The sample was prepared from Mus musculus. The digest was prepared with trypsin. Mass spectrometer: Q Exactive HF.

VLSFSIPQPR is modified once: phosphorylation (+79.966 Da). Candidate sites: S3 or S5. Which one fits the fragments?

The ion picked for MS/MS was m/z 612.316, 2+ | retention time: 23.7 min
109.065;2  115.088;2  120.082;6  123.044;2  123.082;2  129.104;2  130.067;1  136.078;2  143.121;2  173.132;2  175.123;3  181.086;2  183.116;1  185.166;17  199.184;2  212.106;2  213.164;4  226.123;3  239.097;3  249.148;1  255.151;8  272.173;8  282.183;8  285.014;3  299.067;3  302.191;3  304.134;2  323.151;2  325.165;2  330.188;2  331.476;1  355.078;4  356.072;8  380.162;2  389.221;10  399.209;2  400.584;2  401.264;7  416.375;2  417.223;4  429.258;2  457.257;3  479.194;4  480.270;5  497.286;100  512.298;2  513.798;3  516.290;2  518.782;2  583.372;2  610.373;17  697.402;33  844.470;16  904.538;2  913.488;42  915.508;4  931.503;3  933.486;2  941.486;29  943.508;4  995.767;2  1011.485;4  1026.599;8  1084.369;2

b3 at 380.162, y6 at 697.402 and y7 at 844.470 can be matched with the modification on S3, but not with it on S5. The site is S3, and the peptide is written VLS(ph)FSIPQPR.

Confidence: almost certain
Fragment matches:
- 120.08: F immonium
- 175.12: y1
- 185.17: a2
- 213.16: b2
- 255.15: y2-NH3
- 272.17: y2
- 282.18: b3-H3PO4
- 380.16: b3
- 429.26: b4-H3PO4
- 457.26: y8-H3PO4(2+)
- 497.29: y4
- 513.80: y9-H3PO4(2+)
- 516.29: b5-H3PO4
- 610.37: y5
- 697.40: y6
- 844.47: y7
- 913.49: y8-H3PO4
- 1011.49: y8
- 1026.60: y9-H3PO4